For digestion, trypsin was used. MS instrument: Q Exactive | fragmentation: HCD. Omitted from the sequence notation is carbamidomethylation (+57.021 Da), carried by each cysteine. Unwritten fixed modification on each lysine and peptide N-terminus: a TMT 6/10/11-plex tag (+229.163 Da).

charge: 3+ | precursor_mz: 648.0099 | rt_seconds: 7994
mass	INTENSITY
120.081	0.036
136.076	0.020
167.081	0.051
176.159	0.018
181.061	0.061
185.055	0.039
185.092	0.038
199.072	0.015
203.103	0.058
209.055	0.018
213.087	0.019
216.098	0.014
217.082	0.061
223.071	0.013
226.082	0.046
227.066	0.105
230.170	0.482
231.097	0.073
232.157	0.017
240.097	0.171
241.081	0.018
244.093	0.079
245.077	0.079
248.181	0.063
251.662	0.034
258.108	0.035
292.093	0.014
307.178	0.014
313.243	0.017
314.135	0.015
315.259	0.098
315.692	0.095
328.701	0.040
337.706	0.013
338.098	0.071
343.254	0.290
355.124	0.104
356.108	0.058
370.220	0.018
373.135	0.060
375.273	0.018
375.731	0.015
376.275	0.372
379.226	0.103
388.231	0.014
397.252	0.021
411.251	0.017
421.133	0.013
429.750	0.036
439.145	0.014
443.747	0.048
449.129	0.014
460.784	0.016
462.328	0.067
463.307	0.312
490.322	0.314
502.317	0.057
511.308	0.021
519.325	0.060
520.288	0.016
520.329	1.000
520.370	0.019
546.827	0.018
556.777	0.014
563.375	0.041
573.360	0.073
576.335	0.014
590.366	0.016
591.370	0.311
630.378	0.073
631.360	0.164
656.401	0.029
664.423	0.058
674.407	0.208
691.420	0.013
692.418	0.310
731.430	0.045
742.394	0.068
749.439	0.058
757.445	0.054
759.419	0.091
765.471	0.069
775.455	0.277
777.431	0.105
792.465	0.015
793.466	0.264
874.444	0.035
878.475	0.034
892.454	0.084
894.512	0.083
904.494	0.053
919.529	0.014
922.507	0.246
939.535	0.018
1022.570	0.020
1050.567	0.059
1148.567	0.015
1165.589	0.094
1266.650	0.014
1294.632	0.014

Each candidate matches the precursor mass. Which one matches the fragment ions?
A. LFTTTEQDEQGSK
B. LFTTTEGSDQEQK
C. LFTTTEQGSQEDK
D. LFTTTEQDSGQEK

Chosen: A (LFTTTEQDEQGSK).

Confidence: 0.99
Peak identities: 120.081 (immonium F) | 185.092 (internal-TT-H2O) | 203.103 (internal-TT) | 213.087 (internal-TE-H2O) | 216.098 (internal-QD-CO) | 217.082 (internal-DE-CO) | 227.066 (internal-DE-H2O) | 230.170 (tag ion) | 231.097 (internal-TE) | 232.157 (y2++) | 240.097 (internal-EQ-H2O) | 244.093 (internal-QD) | 245.077 (internal-DE) | 251.662 (y3-H2O++) | 258.108 (internal-EQ) | 315.259 (a1) | 315.692 (y4-H2O++) | 343.254 (b1) | 355.124 (internal-EQD-H2O) | 373.135 (internal-EQD) | 376.275 (y1) | 462.328 (a2) | 463.307 (y2) | 490.322 (b2) | 502.317 (y3-H2O) | 520.329 (y3) | 563.375 (a3) | 573.360 (b3-H2O) | 591.370 (b3) | 630.378 (y4-H2O) | 631.360 (y4-NH3) | 664.423 (a4) | 674.407 (b4-H2O) | 692.418 (b4) | 759.419 (y5-H2O) | 765.471 (a5) | 775.455 (b5-H2O) | 777.431 (y5) | 793.466 (b5) | 874.444 (y6-H2O) | 892.454 (y6) | 894.512 (a6) | 904.494 (b6-H2O) | 922.507 (b6) | 1022.570 (a7) | 1050.567 (b7) | 1148.567 (b8-NH3) | 1165.589 (b8) | 1294.632 (b9)